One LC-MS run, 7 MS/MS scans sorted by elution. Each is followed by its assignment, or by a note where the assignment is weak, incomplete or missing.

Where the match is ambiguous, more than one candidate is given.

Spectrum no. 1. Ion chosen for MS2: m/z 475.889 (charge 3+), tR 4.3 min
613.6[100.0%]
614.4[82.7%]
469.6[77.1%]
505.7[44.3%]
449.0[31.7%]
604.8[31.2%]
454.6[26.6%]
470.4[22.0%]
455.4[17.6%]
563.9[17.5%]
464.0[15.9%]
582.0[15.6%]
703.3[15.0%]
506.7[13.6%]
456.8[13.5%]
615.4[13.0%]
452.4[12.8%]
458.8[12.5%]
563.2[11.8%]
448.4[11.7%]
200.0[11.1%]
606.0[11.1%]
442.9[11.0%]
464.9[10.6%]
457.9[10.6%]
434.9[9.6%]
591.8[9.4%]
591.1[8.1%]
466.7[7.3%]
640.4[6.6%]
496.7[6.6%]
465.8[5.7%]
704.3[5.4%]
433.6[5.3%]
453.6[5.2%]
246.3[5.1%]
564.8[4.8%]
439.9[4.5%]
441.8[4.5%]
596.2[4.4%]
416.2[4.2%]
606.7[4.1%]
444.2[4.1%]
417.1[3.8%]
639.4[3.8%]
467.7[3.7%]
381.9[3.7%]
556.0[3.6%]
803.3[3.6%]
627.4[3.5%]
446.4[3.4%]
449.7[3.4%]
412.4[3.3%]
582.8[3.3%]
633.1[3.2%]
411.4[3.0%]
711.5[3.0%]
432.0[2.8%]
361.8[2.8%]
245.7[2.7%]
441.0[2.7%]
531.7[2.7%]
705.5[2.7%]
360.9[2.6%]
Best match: AKTDAPMM[Oxidation]EC[Carbamidomethyl]KK
Confidence in the match: more likely than not
Next best: AKTDAPM[Oxidation]MEC[Carbamidomethyl]KK, less likely
Positional isomers that this scan does not fully resolve.
Fragment annotation (first sequence):
y10 2+	613.6
y8 2+	505.7
y10-H2O 2+	604.8
y11 3+	452.4
y9 2+	563.2
b2	200.0
b11 2+	640.4
b4	416.2

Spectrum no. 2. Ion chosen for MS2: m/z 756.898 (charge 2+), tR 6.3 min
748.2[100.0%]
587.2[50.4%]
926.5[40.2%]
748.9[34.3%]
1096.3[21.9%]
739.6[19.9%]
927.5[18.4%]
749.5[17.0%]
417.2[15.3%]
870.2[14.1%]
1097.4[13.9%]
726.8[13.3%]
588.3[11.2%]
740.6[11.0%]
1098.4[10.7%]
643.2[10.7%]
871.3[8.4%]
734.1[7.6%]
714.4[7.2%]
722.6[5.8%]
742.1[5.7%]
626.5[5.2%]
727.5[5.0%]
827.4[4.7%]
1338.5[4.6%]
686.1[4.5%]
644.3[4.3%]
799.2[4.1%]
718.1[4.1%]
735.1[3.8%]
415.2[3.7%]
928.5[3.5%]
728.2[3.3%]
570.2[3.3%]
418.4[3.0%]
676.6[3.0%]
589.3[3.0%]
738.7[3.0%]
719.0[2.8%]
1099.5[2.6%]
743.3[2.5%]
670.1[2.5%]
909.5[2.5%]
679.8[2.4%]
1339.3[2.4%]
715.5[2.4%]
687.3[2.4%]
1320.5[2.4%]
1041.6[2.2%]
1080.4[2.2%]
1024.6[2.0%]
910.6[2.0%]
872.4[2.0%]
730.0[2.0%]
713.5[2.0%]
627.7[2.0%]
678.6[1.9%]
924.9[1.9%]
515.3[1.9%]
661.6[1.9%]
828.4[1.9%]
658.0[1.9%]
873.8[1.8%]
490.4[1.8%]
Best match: SGNRGDVLAPEKNR
Confidence in the match: almost certain
Molecular formula: C61H105N23O22
Stretches of unproven order: S1-R4, P10-E11, K12-N13
Fragment annotation:
parent-H2O 2+	748.2
b6	587.2
y8	926.5
b11	1096.3
y8 iso1	927.5
y3	417.2
b9	870.2
b11 iso1	1097.4
b6 iso1	588.3
y5	643.2
b9 iso1	871.3
y6	714.4
y7	827.4
b13	1338.5
b7	686.1
y5 iso1	644.3
b8	799.2
b4	415.2
b6-NH3	570.2
y3 iso1	418.4
y8-NH3	909.5
b13 iso1	1339.3
y6 iso1	715.5
b7 iso1	687.3
b13-H2O	1320.5
y9	1041.6
y10-H2O	1080.4
y9-NH3	1024.6
y7 iso1	828.4

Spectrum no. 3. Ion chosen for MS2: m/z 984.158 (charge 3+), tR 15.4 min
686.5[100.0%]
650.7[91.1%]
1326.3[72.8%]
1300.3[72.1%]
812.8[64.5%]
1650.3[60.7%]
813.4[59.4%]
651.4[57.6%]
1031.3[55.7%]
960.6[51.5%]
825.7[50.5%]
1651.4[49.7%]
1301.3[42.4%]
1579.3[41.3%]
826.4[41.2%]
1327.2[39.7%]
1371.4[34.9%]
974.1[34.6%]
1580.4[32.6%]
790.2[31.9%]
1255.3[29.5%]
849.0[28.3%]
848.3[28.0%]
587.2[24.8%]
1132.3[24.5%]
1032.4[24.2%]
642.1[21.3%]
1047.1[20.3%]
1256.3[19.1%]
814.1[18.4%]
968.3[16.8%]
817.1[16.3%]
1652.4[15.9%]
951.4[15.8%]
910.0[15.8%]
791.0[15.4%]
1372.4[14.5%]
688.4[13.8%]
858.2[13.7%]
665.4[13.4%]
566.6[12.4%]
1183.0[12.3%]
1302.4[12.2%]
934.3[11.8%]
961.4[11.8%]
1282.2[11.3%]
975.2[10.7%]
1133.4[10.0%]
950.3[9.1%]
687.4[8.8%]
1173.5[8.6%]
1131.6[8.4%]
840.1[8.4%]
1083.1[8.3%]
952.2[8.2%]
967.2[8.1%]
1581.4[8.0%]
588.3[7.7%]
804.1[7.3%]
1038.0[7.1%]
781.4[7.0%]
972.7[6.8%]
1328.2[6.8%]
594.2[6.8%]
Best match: STTVAAQQAQPTAAPGVAPATPDMTPQQSK
Confidence in the match: highly likely
Molecular formula: C124H204N36O45S
Stretches of unproven order: S1-A9, Q10-A13, P15-V17, P19-A20, P22-T25, P26-K30
Fragment annotation:
y12 2+	650.7
b14	1326.3
y12	1300.3
y16 2+	812.8
y9	1031.3
b21 2+	960.6
b18 2+	825.7
y12 iso1	1301.3
b14 iso1	1327.2
y13	1371.4
b17 2+	790.2
b13	1255.3
y17 2+	848.3
y5	587.2
y10	1132.3
y9 iso1	1032.4
b7-NH3	642.1
y21 2+	1047.1
b13 iso1	1256.3
b10-H2O	968.3
b21-H2O 2+	951.4
b20 2+	910.0
y13 iso1	1372.4
b9	858.2
y10 2+	566.6
y8 or y19 2+	934.3
y10 iso1	1133.4
b25-H2O 2+	1173.5
y5 iso1	588.3
y21-H2O 2+	1038.0
b17-H2O 2+	781.4

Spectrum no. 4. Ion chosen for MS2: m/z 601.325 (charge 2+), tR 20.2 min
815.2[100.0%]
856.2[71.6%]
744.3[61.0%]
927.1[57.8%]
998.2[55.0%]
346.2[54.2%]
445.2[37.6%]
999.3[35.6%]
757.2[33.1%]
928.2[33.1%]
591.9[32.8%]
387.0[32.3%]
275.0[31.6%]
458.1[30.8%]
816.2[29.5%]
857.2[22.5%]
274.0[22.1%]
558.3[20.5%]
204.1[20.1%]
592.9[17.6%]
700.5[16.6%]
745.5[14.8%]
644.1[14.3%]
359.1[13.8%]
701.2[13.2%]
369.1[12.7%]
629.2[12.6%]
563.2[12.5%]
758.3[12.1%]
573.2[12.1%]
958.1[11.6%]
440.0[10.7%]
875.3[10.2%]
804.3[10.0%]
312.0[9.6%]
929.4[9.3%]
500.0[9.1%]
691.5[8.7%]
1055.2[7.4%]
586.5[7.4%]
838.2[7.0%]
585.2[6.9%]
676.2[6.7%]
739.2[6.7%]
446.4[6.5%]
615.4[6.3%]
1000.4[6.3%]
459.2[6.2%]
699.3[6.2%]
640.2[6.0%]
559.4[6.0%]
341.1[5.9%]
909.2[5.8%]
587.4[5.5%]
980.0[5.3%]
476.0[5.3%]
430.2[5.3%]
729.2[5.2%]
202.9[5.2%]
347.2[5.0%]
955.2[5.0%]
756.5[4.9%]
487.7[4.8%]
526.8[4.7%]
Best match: SDALADALVAAGK
Confidence in the match: almost certain
Molecular formula: C51H88N14O19
Stretches of unproven order: S1-D2, G12-K13
Fragment annotation:
y9	815.2
b9	856.2
y8	744.3
b10	927.1
b11	998.2
y4	346.2
y5	445.2
b8	757.2
parent-H2O 2+	591.9
b4	387.0
y3	275.0
b5	458.1
y9 iso1	816.2
b9 iso1	857.2
b3	274.0
y6	558.3
y2	204.1
y8 iso1	745.5
b7	644.1
a4	359.1
b4-H2O	369.1
y7	629.2
b8 iso1	758.3
b6	573.2
b5-H2O	440.0
b9-H2O	838.2
b8-H2O	739.2
b5 iso1	459.2
y6 iso1	559.4
b10-H2O	909.2
a5	430.2
a8	729.2
b2	202.9

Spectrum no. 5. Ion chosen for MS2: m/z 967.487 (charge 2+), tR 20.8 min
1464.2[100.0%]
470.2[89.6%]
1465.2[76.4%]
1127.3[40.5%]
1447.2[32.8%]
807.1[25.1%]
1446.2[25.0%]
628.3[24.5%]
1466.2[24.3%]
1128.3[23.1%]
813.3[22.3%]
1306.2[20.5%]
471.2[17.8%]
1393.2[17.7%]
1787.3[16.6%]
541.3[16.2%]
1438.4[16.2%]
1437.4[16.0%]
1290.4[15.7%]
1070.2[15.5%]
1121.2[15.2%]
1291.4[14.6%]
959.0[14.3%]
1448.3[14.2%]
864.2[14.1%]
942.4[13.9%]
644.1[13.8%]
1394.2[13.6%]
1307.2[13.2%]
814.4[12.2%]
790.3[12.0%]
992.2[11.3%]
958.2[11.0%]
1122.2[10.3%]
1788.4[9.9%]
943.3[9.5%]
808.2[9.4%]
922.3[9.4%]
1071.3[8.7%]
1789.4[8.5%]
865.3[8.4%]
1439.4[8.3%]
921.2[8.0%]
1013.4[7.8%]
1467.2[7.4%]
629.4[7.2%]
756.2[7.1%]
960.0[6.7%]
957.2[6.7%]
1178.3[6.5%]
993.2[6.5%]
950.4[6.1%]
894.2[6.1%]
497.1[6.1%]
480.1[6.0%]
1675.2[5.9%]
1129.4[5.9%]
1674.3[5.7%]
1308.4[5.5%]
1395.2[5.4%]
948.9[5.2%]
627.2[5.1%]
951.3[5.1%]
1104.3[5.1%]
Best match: NPDAVFYGGAEGQSAPLLK
Confidence in the match: almost certain
Molecular formula: C87H132N22O28
Stretches of unproven order: N1-V5, P16-L17, L18-K19
Fragment annotation:
b15	1464.2
y4	470.2
b15 iso1	1465.2
y12	1127.3
b15-NH3	1447.2
b7	807.1
b15-H2O	1446.2
y6	628.3
y12 iso1	1128.3
y8	813.3
b13	1306.2
y4 iso1	471.2
b14	1393.2
y14 iso1	1438.4
y14	1437.4
y13	1290.4
y11	1070.2
b11	1121.2
y13 iso1	1291.4
b15-NH3 iso1	1448.3
b8	864.2
y9	942.4
b6	644.1
b14 iso1	1394.2
b13 iso1	1307.2
y8 iso1	814.4
b10	992.2
parent-H2O 2+	958.2
b11 iso1	1122.2
y9 iso1	943.3
b7 iso1	808.2
y11 iso1	1071.3
b8 iso1	865.3
b9	921.2
y10	1013.4
y6 iso1	629.4
y7	756.2
b12	1178.3
b10 iso1	993.2
b5	497.1
b5-NH3	480.1
b17 iso1	1675.2
b17	1674.3
b6-NH3	627.2
b11-NH3	1104.3

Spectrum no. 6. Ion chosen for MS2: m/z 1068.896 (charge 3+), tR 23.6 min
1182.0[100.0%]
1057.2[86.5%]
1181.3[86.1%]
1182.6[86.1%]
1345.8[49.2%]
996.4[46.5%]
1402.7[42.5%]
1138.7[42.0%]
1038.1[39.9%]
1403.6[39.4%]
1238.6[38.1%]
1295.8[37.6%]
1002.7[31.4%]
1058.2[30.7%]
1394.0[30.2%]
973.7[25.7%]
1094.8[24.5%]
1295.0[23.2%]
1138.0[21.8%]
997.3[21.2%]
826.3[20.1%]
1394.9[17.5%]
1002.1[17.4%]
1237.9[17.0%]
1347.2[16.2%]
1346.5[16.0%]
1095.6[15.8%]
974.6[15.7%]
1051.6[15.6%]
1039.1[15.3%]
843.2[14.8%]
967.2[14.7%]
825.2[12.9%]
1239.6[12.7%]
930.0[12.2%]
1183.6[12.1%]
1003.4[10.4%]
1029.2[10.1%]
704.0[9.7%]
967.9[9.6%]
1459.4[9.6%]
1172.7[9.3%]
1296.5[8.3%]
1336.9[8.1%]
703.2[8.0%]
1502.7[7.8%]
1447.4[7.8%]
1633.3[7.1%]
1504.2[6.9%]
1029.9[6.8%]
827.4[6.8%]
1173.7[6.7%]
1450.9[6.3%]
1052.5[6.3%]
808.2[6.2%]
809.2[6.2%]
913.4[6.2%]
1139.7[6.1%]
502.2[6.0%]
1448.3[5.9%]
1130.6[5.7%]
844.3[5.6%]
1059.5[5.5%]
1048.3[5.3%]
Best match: SLSLNTNISSLQTQQALSASKDALQTSLER
Confidence in the match: highly likely
Molecular formula: C133H230N40O51
Stretches of unproven order: S1-L2, Q12-R30
Fragment annotation:
y22 2+	1182.0
y25 2+	1345.8
y26 2+	1402.7
y19 2+	1038.1
y23 2+	1238.6
y20 2+	1094.8
y24 2+	1295.0
y21 2+	1138.0
y19-H2O 2+	1029.2
y27 2+	1459.4
y22-H2O 2+	1172.7
y25-H2O 2+	1336.9
y28 2+	1502.7
b9-NH3	913.4
b11	1130.6

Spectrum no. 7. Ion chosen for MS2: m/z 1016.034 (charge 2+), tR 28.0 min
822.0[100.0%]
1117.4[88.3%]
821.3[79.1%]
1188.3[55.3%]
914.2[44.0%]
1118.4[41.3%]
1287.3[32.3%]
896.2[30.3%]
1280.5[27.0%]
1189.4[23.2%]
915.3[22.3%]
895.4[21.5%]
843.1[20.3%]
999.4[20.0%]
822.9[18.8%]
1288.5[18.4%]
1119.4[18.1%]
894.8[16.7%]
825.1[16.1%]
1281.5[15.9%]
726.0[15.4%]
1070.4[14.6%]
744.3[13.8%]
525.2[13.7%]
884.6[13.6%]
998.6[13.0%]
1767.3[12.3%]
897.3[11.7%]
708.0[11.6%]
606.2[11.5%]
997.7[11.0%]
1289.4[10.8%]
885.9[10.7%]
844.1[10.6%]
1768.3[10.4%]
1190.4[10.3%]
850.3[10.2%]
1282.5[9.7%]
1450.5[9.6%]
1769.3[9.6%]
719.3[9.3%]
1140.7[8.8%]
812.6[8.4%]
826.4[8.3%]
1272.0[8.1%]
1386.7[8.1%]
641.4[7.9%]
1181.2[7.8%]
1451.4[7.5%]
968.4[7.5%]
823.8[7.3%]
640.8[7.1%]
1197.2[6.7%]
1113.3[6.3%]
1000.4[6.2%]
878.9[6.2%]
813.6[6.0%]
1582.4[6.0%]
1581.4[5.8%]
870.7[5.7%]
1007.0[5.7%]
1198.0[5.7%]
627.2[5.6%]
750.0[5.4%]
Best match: ELFPGTVVAPGLMIGATDSR
Confidence in the match: highly likely
Molecular formula: C90H147N23O28S
Stretches of unproven order: E1-L2, P4-T6, P10-L12, G15-R20
Fragment annotation:
y11	1117.4
y17 2+	821.3
y12	1188.3
b9	914.2
y11 iso1	1118.4
y13	1287.3
b9-H2O	896.2
y12 iso1	1189.4
b9 iso1	915.3
b8	843.1
y13 iso1	1288.5
y18 2+	894.8
b8-H2O	825.1
b7-H2O	726.0
b7 or y15 2+	744.3
b9-H2O iso1	897.3
y6	606.2
b8 iso1	844.1
y8	850.3
y7	719.3
y14	1386.7
b12	1181.2
parent-H2O 2+	1007.0
b6-H2O	627.2

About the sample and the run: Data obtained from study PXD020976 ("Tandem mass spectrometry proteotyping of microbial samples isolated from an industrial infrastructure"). The protein sample was treated with trypsin for digestion. Spectrometer: LTQ Orbitrap. The fragment scans are low resolution (about ±0.5 m/z).